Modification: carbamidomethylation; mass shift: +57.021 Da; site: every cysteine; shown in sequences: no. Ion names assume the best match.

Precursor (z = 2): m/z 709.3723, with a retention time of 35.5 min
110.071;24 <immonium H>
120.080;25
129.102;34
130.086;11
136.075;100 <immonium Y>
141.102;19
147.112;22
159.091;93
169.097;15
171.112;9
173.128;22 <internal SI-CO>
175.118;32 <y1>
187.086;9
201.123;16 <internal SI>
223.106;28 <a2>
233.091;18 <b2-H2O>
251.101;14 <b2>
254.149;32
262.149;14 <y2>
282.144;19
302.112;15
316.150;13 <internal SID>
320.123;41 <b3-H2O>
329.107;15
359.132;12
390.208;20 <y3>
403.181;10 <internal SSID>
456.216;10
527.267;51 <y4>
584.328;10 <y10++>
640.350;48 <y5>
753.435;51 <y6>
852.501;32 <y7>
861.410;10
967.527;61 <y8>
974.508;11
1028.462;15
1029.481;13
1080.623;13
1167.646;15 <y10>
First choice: YSSIDVLLHQSR
Chance of being right: 99%
Modified residues: none
Theoretical neutral mass: 1416.7361 Da
From protein: DNA-dependent protein kinase catalytic subunit (PRKDC, P78527)
Protein's organism: Homo sapiens
Measured neutral mass: 1416.730 Da
Order not fixed by the main ion series: Y1-S2, S3-I4

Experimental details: Sample source (organism): Homo sapiens. The spectra were recorded with HCD fragmentation.